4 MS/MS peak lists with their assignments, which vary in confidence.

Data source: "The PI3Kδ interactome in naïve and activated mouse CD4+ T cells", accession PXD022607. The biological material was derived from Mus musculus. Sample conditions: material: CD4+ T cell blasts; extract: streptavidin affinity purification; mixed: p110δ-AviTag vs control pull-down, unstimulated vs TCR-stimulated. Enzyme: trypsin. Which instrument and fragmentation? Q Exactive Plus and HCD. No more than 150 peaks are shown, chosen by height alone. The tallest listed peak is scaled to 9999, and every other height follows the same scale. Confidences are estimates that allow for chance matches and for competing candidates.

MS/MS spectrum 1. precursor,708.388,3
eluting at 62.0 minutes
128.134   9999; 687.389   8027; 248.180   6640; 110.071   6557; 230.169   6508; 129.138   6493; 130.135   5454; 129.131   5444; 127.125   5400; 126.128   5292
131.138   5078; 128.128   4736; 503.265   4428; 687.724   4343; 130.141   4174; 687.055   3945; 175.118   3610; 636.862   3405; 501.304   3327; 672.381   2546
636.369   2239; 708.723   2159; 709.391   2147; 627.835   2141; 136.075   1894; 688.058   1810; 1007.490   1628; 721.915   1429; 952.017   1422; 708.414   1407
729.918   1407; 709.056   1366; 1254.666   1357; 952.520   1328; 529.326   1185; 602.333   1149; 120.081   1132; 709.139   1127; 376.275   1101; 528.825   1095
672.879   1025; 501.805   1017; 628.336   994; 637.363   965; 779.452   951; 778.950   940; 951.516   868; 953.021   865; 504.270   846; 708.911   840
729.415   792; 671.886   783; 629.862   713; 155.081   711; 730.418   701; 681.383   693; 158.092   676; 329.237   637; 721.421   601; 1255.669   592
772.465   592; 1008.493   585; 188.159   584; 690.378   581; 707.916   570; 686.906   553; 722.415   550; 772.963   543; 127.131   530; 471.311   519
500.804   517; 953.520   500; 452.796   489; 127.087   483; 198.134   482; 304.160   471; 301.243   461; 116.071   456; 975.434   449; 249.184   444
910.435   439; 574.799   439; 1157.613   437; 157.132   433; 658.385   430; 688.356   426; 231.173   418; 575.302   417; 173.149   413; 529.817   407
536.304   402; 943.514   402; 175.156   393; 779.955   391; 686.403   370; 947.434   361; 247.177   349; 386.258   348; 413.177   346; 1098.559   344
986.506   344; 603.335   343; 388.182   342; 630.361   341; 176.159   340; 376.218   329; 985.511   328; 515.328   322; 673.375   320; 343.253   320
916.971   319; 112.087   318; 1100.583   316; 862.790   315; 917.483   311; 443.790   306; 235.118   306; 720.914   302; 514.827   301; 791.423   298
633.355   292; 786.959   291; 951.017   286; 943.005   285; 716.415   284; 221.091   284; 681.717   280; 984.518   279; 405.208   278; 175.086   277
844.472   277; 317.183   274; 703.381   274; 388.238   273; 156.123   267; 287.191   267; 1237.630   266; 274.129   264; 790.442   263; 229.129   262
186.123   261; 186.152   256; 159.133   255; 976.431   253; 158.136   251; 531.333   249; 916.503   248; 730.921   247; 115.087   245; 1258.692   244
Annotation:
- 112.09: imm(R-NH3)
- 126.13: tag reporter
- 127.13: tag reporter
- 127.13: tag reporter
- 128.13: tag reporter
- 128.13: tag reporter
- 129.13: tag reporter
- 129.14: tag reporter
- 130.14: tag reporter
- 130.14: tag reporter
- 131.14: tag reporter
- 158.09: y1-NH3
- 175.12: y1
- 230.17: intact tag
- 231.17: intact tag iso1
- 287.19: b1
- 304.16: y2
- 388.18: y3-NH3
- 388.24: b2
- 405.21: y3
- 503.27: b3
- 504.27: b3 iso1
- 528.83: b6++
- 529.33: b6++ iso1
- 602.33: b4
- 603.34: b4 iso1
- 629.86: b7++
- 630.36: b7++ iso1
- 686.40: b8++
- 686.91: b8++ iso1
- 687.06: p-CH4SO+++
- 687.39: p-CH4SO+++ iso1
- 687.72: p-CH4SO+++ iso2
- 688.06: p-CH4SO+++ iso3
- 688.36: y6-CH4SO
- 720.91: b9-H2O++
- 729.92: b9++
- 730.42: b9++ iso1
- 730.92: b9++ iso2
Proposed sequence: [+229.1629]-GTDVPK[+229.1629]W[+15.9949]ISIM[+15.9949]TER (75%); else anything else (25%)

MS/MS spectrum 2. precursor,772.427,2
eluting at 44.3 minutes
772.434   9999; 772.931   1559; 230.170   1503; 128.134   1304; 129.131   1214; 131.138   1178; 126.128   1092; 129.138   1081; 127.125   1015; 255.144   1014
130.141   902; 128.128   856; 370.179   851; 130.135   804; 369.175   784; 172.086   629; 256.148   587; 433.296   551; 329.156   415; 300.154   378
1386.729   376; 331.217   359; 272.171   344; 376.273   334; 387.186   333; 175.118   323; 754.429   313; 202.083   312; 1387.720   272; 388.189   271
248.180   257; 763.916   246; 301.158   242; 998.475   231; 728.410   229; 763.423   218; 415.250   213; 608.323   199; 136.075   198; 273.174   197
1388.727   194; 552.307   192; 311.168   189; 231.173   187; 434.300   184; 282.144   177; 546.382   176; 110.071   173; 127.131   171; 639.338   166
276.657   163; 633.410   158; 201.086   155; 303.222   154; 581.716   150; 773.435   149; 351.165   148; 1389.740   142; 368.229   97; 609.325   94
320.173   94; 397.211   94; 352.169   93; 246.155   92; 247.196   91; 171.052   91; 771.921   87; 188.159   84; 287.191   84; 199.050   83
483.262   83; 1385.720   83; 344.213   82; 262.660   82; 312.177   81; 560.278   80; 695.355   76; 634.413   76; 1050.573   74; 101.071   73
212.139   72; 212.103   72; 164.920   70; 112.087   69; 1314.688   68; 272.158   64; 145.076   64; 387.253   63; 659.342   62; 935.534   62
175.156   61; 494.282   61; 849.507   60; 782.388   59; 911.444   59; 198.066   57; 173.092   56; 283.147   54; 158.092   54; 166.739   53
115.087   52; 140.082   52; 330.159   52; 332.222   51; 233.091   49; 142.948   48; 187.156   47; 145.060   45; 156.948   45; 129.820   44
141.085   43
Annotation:
- 101.07: imm(Q)
- 126.13: tag reporter
- 127.13: tag reporter
- 127.13: tag reporter
- 128.13: tag reporter
- 128.13: tag reporter
- 129.13: tag reporter
- 129.14: tag reporter
- 130.14: tag reporter
- 130.14: tag reporter
- 131.14: tag reporter
- 136.08: imm(Y)
- 230.17: intact tag
- 231.17: intact tag iso1
- 303.22: a1
- 331.22: b1
- 332.22: b1 iso1
- 376.27: y1
- 433.30: y2
- 434.30: y2 iso1
- 494.28: b2
- 546.38: y3
- 608.32: b3
- 609.33: b3 iso1
- 633.41: y4
- 634.41: y4 iso1
- 695.36: b4
- 763.42: p-NH3++
- 782.39: b5
- 935.53: y7
Proposed sequence: [+229.1629]-TYNSSQSIGK[+229.1629] at M+1 (95%)
Residues the ladder does not order: none

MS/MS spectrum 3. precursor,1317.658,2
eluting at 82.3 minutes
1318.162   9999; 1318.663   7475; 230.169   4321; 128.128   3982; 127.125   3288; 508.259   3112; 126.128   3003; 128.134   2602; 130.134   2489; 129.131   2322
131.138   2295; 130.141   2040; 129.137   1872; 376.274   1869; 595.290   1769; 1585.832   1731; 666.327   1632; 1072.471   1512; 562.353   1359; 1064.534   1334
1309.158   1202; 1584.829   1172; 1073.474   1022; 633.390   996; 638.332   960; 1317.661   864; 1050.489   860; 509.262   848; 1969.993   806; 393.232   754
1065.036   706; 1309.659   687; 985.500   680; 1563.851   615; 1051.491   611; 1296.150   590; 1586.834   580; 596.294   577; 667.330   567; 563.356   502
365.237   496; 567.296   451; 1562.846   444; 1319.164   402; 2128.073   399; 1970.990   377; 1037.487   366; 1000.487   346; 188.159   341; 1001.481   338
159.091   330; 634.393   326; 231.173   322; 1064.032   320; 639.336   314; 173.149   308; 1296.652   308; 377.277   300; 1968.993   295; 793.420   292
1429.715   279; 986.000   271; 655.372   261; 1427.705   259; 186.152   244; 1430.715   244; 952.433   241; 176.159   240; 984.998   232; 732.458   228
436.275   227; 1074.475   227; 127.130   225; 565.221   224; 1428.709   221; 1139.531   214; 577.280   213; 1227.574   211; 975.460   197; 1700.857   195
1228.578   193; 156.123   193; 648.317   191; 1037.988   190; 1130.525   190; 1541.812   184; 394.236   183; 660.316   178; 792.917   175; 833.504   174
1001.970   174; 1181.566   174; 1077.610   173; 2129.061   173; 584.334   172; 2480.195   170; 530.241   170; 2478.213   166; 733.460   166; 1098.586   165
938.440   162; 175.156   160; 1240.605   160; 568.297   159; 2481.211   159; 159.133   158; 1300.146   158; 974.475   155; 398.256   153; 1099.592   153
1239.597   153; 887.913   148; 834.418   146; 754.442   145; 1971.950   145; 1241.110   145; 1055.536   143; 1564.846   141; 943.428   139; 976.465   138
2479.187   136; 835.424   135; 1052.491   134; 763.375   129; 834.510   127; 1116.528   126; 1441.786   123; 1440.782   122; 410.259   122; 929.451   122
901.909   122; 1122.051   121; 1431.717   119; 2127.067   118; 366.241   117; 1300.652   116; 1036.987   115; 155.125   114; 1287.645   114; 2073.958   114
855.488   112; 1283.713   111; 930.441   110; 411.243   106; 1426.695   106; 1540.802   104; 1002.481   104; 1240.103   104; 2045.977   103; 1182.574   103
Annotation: nothing assigned
Proposed sequence: no peptide assigned

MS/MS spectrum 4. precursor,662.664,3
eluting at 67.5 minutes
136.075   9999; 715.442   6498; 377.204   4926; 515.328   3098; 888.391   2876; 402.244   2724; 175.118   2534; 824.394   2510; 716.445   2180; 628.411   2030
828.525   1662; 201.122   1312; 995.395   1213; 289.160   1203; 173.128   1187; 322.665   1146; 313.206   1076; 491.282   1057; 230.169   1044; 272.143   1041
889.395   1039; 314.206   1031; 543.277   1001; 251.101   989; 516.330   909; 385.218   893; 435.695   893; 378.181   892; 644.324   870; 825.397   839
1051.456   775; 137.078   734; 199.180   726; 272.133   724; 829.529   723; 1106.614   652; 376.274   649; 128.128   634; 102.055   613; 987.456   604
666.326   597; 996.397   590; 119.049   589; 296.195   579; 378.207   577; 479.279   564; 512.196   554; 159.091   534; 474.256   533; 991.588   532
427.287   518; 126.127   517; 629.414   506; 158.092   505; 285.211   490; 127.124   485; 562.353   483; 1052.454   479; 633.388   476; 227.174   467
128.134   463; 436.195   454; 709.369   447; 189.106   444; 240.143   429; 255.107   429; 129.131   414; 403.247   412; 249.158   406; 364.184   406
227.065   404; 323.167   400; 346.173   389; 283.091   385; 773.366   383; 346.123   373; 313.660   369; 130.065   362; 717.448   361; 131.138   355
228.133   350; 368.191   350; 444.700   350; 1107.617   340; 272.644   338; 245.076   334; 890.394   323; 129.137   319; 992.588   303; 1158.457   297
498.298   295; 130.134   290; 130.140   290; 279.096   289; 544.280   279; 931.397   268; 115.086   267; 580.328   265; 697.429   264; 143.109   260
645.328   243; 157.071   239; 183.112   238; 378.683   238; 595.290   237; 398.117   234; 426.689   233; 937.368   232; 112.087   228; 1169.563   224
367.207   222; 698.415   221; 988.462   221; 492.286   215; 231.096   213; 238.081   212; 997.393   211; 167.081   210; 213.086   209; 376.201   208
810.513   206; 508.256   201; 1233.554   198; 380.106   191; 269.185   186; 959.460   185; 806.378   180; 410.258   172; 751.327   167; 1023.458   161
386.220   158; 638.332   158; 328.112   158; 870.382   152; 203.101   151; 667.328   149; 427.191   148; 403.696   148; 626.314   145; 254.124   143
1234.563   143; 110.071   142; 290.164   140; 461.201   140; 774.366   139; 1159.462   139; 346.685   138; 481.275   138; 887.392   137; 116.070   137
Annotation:
- 102.06: imm(E)
- 112.09: imm(R-NH3)
- 126.13: tag reporter
- 127.12: tag reporter
- 128.13: tag reporter
- 128.13: tag reporter
- 129.13: tag reporter
- 129.14: tag reporter
- 130.13: tag reporter
- 130.14: tag reporter
- 131.14: tag reporter
- 136.08: imm(Y)
- 137.08: imm(Y) iso1
- 158.09: y1-NH3
- 173.13: int. LS-CO
- 175.12: y1
- 183.11: int. LS-H2O
- 199.18: int. LI-CO
- 201.12: int. LS
- 203.10: int. TE-CO
- 213.09: int. TE-H2O
- 227.07: int. ED-H2O
- 227.17: int. LI
- 228.13: int. LN
- 230.17: intact tag
- 231.10: int. TE
- 245.08: int. ED
- 251.10: int. DY-CO
- 272.13: y2-NH3
- 279.10: int. DY
- 289.16: y2
- 290.16: y2 iso1
- 296.20: int. LSL-H2O
- 314.21: int. LSL
- 328.11: int. TED-H2O
- 346.12: int. TED
- 346.17: int. YLS-H2O
- 364.18: int. YLS
- 377.20: b1
- 378.21: b1 iso1
- 385.22: y3-NH3
- 386.22: y3-NH3 iso1
- 402.24: y3
- 403.25: y3 iso1
- 427.29: int. LSLI
- 498.30: y4-NH3
- 515.33: y4
- 516.33: y4 iso1
- 628.41: y5
- 629.41: y5 iso1
- 697.43: y6-H2O
- 698.42: y6-NH3
- 715.44: y6
- 716.45: y6 iso1
- 717.45: y6 iso2
- 751.33: b4
- 810.51: y7-H2O
- 828.53: y7
- 829.53: y7 iso1
- 931.40: b6-CH4SO
- 991.59: y8
- 992.59: y8 iso1
- 995.40: b6
- 996.40: b6 iso1
- 997.39: b6 iso2
- 1106.61: y9
- 1107.62: y9 iso1
- 1158.46: b7
- 1159.46: b7 iso1
Proposed sequence: [+229.1629]-M[+15.9949]P[+15.9949]C[+57.0215]TEDYLSLILNR (65%); else anything else (35%)